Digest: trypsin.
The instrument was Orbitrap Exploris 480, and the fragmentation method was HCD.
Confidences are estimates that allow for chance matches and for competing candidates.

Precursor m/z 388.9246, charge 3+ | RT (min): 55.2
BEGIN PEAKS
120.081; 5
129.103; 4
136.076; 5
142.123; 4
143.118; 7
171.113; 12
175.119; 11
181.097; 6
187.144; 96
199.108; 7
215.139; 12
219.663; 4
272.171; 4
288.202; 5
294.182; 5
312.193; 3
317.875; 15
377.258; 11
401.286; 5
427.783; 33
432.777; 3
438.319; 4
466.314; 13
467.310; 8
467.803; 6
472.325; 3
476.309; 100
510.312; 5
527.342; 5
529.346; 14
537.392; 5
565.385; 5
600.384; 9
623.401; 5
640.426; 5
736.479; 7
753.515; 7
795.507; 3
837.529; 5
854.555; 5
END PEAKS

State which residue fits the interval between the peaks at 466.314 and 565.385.
The difference is 99.071, which corresponds to valine (V), residue mass 99.068.

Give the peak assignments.
y1 +R (175.119) | y2 +L (288.202) | y3 +I (401.286) | y4 +A (472.325) | y5 +G (529.346) | y6 +A (600.384) | b4 (466.314) | b5 +V (565.385) | y8-NH3 (795.507) | b2-NH3++ (120.081) | a4 (438.319)

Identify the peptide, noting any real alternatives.
1. VRPLVAGAILR, firm
Apparently also in the isolation window: TLPTLIVRPR, 3+, precursor 389.25. Ions: b2 (215.139) | y2 (272.171) | b3 (312.193) | y4 (527.342) | y5 (640.426) | y6 (753.515) | y7 (854.555)